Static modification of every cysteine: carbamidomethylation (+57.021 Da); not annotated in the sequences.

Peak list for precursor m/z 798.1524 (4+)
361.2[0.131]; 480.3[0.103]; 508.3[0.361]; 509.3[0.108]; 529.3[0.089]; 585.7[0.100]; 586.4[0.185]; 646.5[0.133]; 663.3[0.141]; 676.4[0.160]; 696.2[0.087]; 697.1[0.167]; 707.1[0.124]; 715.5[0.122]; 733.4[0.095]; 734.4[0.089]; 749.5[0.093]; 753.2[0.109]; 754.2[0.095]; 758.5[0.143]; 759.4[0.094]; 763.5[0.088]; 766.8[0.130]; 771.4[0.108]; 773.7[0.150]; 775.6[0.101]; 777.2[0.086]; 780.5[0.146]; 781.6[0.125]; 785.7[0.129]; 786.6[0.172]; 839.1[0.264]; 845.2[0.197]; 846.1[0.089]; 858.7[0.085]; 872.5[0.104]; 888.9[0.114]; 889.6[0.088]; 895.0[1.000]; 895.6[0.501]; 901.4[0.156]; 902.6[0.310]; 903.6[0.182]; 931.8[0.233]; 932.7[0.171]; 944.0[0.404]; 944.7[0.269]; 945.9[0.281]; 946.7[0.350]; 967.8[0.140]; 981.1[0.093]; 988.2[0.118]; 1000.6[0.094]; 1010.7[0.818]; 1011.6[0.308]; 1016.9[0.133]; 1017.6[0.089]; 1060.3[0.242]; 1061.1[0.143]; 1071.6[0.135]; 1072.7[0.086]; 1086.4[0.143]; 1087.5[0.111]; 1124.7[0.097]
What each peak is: y7 733.4, y9 +FH 1017.6, y15 2+ 845.2, y16 2+ +D 902.6, y18 2+ +ES 1010.7, y19 2+ +V 1060.3, y25 3+ 895.0, y26 3+ +F 944.0, b4 361.2, b5 +F 508.3, b9 872.5, b11 +AQ 1071.6, y7-H2O 715.5, y9-NH3 1000.6, a5 480.3, y6 or b7 676.4, b5 isotope 509.3, b11 isotope 1072.7
Peptide call: AAFAFPAPVAQVESDVGCLELFHGPTLAFK (almost certain, 99%)
Mods: only the fixed ones
Theoretical neutral mass: 3188.6005 Da
Matched intensity: 40%
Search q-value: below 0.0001
Neutral mass: 3188.580 Da

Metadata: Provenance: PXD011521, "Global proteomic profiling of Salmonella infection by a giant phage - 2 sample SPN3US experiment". Peptides were produced with trypsin as the protease. Spectra from LTQ Orbitrap Velos. Expect fragment mass errors of up to 0.5 m/z.